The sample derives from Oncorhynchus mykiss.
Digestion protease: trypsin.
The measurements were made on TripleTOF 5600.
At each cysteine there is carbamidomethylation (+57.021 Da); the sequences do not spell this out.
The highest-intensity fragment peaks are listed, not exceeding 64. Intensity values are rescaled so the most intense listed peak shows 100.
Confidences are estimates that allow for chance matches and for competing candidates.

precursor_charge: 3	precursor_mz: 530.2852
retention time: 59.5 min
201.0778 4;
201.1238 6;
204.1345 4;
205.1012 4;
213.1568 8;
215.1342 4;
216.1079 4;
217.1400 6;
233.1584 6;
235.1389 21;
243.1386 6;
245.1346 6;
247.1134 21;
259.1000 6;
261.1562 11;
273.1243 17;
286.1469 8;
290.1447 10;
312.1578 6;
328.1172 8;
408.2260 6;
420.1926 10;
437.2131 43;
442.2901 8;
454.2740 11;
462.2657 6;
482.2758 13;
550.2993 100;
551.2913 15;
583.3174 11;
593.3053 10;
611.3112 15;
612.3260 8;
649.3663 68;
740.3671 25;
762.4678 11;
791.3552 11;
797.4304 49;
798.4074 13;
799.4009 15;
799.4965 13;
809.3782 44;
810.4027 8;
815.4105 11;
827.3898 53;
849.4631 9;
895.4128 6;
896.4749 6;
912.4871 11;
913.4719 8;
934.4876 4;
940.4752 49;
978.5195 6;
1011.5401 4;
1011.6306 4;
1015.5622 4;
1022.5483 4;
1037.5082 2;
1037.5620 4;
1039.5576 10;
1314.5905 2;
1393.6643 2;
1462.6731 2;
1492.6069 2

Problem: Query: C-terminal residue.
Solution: Arginine (R).

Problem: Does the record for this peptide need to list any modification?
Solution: No, nothing to report.

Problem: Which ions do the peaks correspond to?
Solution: {"y2 +DR": 290.14, "y3 +F": 437.21, "y4 +L": 550.30, "y5 +V": 649.37, "y8 +ESL": 978.52, "b2 +ER": 286.15, "b4 +PV": 482.28, "b5 +E": 611.31, "b6 +E": 740.37, "b7 +S": 827.39, "b8 +L": 940.48, "b9 +V": 1039.56, "y2-NH3": 273.12, "y3-NH3": 420.19, "b5-H2O": 593.31, "b7-H2O": 809.38, "a4": 454.27, "a5": 583.32, "a9": 1011.54, "int(SL)": 201.12}

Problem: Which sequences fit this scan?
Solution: ERPVEESLVLFDR (prob. 99%)

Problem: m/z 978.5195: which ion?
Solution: The ion at m/z 978.5195 is y8, corresponding to the last 8 residues (ESLVLFDR), charge 1+.

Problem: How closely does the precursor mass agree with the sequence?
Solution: m/z calculated: 530.2825. Resulting error: +5.1 ppm.

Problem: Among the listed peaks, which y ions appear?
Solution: y2, y3, y4, y5 and y8.

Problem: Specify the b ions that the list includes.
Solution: b2, b4, b5, b6, b7, b8 and b9.